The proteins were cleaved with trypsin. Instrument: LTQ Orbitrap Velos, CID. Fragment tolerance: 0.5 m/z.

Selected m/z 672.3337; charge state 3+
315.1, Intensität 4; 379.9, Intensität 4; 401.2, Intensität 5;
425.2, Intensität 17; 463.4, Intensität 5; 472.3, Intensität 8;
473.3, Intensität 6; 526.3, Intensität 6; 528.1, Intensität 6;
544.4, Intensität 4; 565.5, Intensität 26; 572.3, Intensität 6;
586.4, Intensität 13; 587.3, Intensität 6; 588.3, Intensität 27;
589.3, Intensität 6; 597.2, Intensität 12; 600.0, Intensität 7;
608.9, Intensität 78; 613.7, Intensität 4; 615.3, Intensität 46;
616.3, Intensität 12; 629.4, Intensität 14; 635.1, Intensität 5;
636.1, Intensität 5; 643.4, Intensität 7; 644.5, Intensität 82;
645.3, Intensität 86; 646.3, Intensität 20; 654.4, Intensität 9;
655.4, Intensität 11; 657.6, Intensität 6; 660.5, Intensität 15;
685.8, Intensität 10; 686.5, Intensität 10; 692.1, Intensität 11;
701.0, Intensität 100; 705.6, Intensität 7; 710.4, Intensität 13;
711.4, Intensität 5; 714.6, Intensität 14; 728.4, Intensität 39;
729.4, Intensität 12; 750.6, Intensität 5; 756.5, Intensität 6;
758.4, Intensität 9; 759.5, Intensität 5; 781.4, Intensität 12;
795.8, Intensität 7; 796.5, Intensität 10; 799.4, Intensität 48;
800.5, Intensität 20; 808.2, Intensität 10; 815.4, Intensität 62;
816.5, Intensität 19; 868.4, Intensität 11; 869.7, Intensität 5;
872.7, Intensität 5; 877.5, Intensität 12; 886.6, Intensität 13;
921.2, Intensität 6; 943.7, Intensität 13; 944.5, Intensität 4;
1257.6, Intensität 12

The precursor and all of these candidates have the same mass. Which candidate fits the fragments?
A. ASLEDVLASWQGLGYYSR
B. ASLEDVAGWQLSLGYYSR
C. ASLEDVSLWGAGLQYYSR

Option: A; peptide: ASLEDVLASWQGLGYYSR. b and y ion matches: 21 for A, 13 for B and 11 for C.

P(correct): 99%
Ion assignments:
y3 425.2
y4 588.3
y5 645.3
y6 758.4
y6(2+) 379.9
y7 815.4
y8(2+) 472.3
y9(2+) 565.5
y10(2+) 608.9
y11(2+) 644.5
y12(2+) 701.0
y13(2+) 750.6
y14(2+) 808.2
y15(2+) 872.7
b4 401.2
b6 615.3
b7 728.4
b8 799.4
b9 886.6
b12 1257.6
b12(2+) 629.4
b13(2+) 685.8
b14(2+) 714.6
b16(2+) 877.5
b17(2+) 921.2
b6-H2O 597.2
b7-H2O 710.4
b8-H2O 781.4
b9-H2O or b16-H2O(2+) 868.4
y4+i 589.3
b6+i 616.3
y5+i 646.3
b7-H2O+i 711.4
b7+i 729.4
y6+i 759.5
b8+i 800.5
y7+i 816.5